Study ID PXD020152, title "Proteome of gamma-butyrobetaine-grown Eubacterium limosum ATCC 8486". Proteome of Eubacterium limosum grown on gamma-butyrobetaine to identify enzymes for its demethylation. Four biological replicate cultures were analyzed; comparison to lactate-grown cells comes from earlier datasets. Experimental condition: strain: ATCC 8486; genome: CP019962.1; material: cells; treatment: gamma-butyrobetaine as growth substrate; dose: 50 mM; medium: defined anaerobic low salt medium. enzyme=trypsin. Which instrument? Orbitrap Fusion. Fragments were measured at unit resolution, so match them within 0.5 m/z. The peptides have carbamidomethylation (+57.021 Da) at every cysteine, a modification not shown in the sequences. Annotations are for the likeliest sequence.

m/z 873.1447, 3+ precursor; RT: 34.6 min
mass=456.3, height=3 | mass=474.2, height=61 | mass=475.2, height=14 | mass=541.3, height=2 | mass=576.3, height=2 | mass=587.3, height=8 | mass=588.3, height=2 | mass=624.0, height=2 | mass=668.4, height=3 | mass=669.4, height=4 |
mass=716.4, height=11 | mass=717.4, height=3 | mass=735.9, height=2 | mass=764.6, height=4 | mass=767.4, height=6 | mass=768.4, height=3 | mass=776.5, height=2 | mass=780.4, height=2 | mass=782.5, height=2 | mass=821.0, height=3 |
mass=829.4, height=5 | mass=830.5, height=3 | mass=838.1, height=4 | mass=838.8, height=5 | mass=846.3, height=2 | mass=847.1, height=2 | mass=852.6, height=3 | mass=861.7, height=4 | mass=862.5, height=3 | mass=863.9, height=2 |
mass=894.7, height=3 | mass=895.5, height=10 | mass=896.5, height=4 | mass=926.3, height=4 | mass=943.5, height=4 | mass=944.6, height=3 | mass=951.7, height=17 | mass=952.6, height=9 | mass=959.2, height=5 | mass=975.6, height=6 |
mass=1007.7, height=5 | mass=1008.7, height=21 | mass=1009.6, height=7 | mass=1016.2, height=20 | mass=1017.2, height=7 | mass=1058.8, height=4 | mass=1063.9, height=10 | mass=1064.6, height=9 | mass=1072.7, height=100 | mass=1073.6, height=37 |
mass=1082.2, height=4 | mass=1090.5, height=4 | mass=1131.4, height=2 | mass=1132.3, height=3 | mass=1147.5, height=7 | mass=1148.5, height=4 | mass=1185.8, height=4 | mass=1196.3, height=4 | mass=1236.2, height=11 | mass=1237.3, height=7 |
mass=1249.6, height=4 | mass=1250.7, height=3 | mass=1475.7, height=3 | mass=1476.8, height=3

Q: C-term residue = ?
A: Lysine (K).

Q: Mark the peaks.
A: 474.2 -> y4 | 587.3 -> y5 +I | 716.4 -> y6 +E | 829.4 -> y7 +L | 943.5 -> y8 +N | 1090.5 -> y9 +F | 1147.5 -> y10 +G | 624.0 -> y11^2+ +V | 1082.2 -> y19^2+ | 1196.3 -> y21^2+ +EV | 668.4 -> b6 | 767.4 -> b7 +V | 895.5 -> b8 +K | 735.9 -> b13^2+ | 764.6 -> b14^2+ +G | 838.1 -> b15^2+ +F | 951.7 -> b17^2+ +NL | 1072.7 -> b19^2+ +EI | 1185.8 -> b21^2+ +PE | 1236.2 -> b22^2+ +T | 456.3 -> y4-18 | 541.3 -> a5 | 1016.2 -> b18^2+ or y18-18^2+ | 1063.9 -> b19-18^2+ or b19-17^2+ | 475.2 -> y4 iso1 | 588.3 -> y5 iso1 | 717.4 -> y6 iso1 | 768.4 -> b7 iso1 | 830.5 -> y7 iso1 | 896.5 -> b8 iso1 | 1148.5 -> y10 iso1

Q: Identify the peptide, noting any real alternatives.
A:
  LIEVNVVKPSYEVGFNLEIPETK: 99%

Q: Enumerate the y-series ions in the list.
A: y4, y5, y6, y7, y8, y9, y10, y11, y19 and y21.

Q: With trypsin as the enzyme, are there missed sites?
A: No.

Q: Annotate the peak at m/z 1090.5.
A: mz=1090.5; ion=y9; description=the last 9 residues (FNLEIPETK), charge 1+

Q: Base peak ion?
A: The peak at m/z 1072.7 comes from b19^2+, that is, the first 19 residues (LIEVNVVKPSYEVGFNLEI), charge 2+.